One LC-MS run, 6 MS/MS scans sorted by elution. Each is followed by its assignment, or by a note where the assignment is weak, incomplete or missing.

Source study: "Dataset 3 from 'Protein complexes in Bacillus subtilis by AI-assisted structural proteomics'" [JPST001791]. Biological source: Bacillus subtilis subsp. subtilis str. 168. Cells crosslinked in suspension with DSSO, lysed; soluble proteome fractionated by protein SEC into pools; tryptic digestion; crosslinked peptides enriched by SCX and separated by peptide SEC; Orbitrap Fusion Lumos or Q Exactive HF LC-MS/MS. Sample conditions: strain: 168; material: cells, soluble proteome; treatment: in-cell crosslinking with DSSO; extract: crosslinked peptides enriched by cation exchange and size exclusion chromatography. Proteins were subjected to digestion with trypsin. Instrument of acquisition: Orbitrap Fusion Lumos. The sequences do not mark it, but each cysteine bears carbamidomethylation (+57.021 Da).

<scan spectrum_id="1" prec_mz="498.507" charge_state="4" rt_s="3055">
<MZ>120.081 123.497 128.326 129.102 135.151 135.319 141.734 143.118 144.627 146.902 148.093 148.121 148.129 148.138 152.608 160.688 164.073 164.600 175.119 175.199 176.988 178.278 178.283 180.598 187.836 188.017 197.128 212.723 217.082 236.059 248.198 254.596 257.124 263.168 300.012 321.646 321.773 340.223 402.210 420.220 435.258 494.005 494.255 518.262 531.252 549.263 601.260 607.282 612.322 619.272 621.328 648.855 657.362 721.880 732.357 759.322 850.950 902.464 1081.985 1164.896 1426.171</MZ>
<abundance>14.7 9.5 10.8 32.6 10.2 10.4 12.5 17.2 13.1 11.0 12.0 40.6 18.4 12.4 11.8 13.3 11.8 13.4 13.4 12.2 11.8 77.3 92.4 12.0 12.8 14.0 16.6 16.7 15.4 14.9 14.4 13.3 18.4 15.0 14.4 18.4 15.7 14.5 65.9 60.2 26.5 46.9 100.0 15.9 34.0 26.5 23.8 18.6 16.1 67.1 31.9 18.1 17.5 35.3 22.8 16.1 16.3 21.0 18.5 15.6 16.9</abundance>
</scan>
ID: FPETSGIGIKPVSEEGTSR
Match confidence: 0.90
Alternatives: none
Calculated mass: 1990.0007 Da
Intensity explained: 43%
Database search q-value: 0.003
Protein: Isocitrate dehydrogenase [NADP] (icd, P39126)
Precursor neutral mass: 1989.999 Da
Labelled peaks:
  120.081 immonium F
  175.119 y1
  197.128 int. PV
  217.082 int. SE
  402.210 y4-H2O
  420.220 y4
  494.005 prec-H2O 4+
  494.255 prec-NH3 4+
  531.252 y5-H2O
  549.263 y5
  601.260 b6-H2O
  619.272 b6
  621.328 y12-H2O 2+
  657.362 b13 2+
  721.880 b14 2+
  732.357 b7
  902.464 b9

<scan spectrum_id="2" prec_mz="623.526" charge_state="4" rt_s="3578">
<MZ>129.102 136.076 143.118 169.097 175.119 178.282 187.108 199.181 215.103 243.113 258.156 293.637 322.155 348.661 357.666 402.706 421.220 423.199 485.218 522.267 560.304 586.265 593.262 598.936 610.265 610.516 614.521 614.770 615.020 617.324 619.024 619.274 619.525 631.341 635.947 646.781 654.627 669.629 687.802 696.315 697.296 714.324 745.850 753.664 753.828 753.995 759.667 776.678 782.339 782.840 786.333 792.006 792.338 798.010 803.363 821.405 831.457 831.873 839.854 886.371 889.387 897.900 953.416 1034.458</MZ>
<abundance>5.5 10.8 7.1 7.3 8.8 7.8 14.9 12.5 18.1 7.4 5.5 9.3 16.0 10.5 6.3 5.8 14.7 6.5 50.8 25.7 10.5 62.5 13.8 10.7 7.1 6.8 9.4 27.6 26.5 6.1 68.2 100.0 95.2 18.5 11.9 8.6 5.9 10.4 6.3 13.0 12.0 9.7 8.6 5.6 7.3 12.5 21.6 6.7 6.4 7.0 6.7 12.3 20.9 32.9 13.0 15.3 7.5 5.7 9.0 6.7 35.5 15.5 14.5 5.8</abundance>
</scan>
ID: no reliable match
Precursor neutral mass: 2490.075 Da

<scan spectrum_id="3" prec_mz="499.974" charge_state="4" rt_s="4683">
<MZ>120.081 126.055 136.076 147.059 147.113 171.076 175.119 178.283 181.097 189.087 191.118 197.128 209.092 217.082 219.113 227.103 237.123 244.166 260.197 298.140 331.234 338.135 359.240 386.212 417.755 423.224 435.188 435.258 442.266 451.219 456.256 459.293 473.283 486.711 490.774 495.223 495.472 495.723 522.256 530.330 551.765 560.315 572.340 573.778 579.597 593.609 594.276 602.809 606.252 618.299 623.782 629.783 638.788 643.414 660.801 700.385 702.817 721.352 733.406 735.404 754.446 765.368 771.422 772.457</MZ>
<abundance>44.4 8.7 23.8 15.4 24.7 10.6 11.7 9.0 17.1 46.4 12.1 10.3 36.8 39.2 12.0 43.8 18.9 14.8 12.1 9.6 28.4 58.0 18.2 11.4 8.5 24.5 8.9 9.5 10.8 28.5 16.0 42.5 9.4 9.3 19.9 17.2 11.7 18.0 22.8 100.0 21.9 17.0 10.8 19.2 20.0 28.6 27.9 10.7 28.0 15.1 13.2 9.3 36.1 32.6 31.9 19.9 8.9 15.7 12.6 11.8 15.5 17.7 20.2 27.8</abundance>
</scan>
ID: unassigned
Precursor neutral mass: 1995.867 Da

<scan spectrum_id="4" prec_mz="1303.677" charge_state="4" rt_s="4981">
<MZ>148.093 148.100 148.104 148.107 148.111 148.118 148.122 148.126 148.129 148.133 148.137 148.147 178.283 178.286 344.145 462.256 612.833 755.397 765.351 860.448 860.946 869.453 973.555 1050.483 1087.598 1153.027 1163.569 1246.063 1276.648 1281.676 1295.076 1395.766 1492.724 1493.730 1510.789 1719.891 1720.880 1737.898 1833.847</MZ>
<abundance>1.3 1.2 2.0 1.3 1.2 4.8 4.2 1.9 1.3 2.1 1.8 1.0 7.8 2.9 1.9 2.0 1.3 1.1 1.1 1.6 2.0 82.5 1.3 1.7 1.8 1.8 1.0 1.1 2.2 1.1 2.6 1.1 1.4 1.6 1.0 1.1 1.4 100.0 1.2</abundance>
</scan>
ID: no confident match
Precursor neutral mass: 5210.679 Da

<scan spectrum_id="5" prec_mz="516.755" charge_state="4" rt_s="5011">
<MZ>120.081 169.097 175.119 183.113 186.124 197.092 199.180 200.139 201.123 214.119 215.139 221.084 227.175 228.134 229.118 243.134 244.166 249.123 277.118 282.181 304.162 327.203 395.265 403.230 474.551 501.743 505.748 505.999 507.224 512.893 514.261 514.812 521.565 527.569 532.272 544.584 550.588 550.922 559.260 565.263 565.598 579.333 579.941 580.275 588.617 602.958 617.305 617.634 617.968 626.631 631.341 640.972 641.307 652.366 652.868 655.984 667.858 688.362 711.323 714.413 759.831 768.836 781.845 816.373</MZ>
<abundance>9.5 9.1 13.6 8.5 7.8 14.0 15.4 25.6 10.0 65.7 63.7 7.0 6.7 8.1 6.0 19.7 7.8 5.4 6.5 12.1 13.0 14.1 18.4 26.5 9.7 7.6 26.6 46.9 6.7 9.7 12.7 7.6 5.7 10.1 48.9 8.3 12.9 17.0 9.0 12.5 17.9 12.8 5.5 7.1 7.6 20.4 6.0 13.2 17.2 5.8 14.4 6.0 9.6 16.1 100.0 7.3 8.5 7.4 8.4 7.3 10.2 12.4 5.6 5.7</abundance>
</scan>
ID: unassigned
Precursor neutral mass: 2062.991 Da

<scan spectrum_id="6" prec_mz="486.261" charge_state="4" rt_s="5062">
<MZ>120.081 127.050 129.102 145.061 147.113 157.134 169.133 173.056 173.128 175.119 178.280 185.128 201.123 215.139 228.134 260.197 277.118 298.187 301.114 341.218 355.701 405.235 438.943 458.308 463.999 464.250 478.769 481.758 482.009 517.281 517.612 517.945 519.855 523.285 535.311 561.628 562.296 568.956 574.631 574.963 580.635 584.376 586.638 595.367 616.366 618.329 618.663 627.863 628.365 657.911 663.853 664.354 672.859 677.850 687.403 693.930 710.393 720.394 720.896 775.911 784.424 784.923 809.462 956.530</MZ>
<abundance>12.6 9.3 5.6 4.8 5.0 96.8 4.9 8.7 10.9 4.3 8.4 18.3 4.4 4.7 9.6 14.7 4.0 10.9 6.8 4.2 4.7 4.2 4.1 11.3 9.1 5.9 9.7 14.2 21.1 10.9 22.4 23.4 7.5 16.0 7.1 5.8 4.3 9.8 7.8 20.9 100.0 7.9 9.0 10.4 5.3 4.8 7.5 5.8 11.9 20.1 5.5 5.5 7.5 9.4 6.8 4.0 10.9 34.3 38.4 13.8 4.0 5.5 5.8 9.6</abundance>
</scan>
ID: no peptide assigned
Precursor neutral mass: 1941.015 Da